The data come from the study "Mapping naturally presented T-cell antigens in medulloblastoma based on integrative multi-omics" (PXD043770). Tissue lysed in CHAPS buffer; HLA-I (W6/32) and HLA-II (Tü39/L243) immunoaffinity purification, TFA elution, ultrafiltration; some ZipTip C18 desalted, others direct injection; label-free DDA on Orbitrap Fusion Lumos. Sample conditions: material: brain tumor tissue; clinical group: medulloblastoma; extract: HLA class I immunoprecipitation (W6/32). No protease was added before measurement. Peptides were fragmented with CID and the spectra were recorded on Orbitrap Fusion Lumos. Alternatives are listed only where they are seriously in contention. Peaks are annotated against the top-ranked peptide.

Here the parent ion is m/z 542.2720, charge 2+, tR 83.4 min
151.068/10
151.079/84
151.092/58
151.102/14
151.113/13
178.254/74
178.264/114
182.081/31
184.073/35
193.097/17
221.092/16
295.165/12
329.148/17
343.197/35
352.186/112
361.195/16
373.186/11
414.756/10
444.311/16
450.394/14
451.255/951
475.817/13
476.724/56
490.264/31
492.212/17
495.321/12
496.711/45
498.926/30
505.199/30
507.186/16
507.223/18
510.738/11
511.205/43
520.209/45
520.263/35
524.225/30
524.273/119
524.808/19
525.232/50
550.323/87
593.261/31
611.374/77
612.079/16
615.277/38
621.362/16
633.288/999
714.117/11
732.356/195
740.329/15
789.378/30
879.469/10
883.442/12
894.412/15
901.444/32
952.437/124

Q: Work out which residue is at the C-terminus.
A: Leucine or isoleucine, written L/I.

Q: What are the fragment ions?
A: [(193.097, "internal-GY-CO"), (221.092, "internal-GY"), (295.165, "y2"), (352.186, "y3"), (451.255, "y4"), (550.323, "y5"), (615.277, "b6-H2O"), (621.362, "y6"), (633.288, "b6"), (732.356, "b7"), (789.378, "b8"), (952.437, "b9")]

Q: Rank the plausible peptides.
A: {"AEFDAVVGYL": 0.99}

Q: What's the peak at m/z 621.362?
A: The peak at m/z 621.362 is the ion y6, which here means the last 6 residues (AVVGYL), charge 1+.